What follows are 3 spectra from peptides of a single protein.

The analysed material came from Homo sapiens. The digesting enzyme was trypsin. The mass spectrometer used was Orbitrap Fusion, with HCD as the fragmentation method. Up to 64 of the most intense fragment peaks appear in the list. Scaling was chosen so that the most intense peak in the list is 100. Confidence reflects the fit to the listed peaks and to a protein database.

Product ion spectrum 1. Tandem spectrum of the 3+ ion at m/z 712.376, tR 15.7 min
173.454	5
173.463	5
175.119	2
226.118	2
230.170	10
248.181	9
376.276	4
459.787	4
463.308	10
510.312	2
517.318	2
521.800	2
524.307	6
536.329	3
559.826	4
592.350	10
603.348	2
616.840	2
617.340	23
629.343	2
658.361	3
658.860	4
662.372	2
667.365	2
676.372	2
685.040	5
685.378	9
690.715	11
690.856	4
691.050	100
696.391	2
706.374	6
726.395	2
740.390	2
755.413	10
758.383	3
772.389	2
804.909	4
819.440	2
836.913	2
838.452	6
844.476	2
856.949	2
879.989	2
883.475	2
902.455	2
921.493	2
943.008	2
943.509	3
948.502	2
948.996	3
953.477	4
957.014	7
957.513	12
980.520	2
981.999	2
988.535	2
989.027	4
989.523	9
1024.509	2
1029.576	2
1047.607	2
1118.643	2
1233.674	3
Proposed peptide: (+229.16)-K(+229.16)TTEEADM(+15.99)YESK(+229.16)
ID confidence: 0.99
Lower-ranked matches: nothing close
Peak assignments: 617.340: b7(2+) | 463.308: y2 | 230.170: cleaved tag | 755.413: y4 | 592.350: y3 | 524.307: b5(2+) | 838.452: y5-CH4SO | 706.374: prec-H2O(3+) | 376.276: y1 | 690.856: b8(2+) | 559.826: b6(2+) | 953.477: y6-CH4SO | 459.787: b4(2+) | 1233.674: b7 | 902.455: y5 | 772.389: b9(2+) | 1024.509: y7-CH4SO | 1047.607: b5 | 836.913: b10(2+) | 1118.643: b6

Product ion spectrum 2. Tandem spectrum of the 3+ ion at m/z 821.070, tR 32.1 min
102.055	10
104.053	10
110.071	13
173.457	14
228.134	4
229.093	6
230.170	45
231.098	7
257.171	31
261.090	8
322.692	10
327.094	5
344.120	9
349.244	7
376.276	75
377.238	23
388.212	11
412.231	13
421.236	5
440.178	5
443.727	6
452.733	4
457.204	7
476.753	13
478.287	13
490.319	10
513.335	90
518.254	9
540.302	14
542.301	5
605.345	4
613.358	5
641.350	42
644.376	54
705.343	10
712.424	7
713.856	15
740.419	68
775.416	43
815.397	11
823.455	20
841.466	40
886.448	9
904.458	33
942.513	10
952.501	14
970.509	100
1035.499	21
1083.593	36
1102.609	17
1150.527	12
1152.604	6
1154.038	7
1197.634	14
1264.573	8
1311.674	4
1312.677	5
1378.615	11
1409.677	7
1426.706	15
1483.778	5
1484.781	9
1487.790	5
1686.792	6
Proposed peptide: (+229.16)-FTYVTELNNDMEMMHK(+229.16)
ID confidence: 0.99
Lower-ranked matches: nothing close
Peak assignments: 970.509: b6 | 513.335: y2 | 376.276: y1 | 740.419: b4 | 644.376: y3 | 230.170: cleaved tag | 775.416: y4 | 641.350: b3 | 841.466: b5 | 1083.593: b7 | 904.458: y5 | 257.171: y2(2+) | 377.238: b1 | 1035.499: y6 | 823.455: b5-H2O | 1426.706: b10 | 952.501: b6-H2O | 1197.634: b8 | 110.071: imm(H) | 478.287: b2 | 1150.527: y7 | 815.397: prec-NH3(3+) | 1378.615: y9 | 388.212: y4(2+) | 104.053: imm(M) | 322.692: y3(2+) | 942.513: a6 | 102.055: imm(E) | 344.120: int. NND | 518.254: y6(2+) | 886.448: y5-H2O | 1264.573: y8 | 261.090: int. ME | 457.204: int. LNND | 712.424: a4 | 349.244: a1 | 1409.677: b10-NH3 | 231.098: int. TE | 443.727: y5-H2O(2+) | 229.093: int. NN | 1686.792: b12 | 613.358: a3 | 1312.677: b9 M+1 | 228.134: int. LN | 1311.674: b9 | 452.733: y5(2+)

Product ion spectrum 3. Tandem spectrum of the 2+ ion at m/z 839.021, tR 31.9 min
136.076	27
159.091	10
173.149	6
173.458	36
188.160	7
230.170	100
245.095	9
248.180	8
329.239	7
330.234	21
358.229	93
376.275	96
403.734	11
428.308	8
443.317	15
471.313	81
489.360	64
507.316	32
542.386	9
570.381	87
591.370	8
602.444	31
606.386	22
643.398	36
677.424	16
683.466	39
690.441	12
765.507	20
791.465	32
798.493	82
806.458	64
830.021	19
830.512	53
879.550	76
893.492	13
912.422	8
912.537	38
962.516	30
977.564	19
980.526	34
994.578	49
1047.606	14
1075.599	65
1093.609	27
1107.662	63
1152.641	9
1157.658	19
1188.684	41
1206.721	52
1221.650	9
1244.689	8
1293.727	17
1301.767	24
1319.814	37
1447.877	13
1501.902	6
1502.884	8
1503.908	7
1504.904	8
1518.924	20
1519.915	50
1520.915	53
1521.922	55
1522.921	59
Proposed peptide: (+229.16)-QLVLDNYILK(+229.16)
ID confidence: 0.99
Lower-ranked matches: nothing close
Peak assignments: 230.170: cleaved tag | 376.275: y1 | 358.229: b1 | 570.381: b3 | 798.493: b5 | 471.313: b2 | 879.550: y5 | 1075.599: b7 | 489.360: y2 | 1107.662: y7 | 830.512: prec-NH3(2+) | 1206.721: y8 | 994.578: y6 | 1188.684: b8 | 683.466: b4 | 912.537: b6 | 1319.814: y9 | 602.444: y3 | 136.076: imm(Y) | 1301.767: b9 | 330.234: a1 | 765.507: y4 | 830.021: prec-H2O(2+) | 443.317: a2 | 1047.606: a7 | 542.386: a3
Likely interfering peptide: (+229.16)-VVSQYSSLLSPMSVNAVM(+15.99)K(+229.16) (3+), giving 428.308: b2 | 643.398: b4 | 806.458: b5 | 893.492: b6 | 980.526: b7 | 1093.609: b8 | 1221.650: y9 | 1293.727: b10

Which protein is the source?
Coiled-coil domain-containing protein 63 (CCDC63, Q8NA47).

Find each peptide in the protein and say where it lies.
FTYVTELNNDMEMMHK (337-352), KTTEEADMYESK (388-399), QLVLDNYILK (527-536).

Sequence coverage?
7% of the protein: 38 of 563 residues.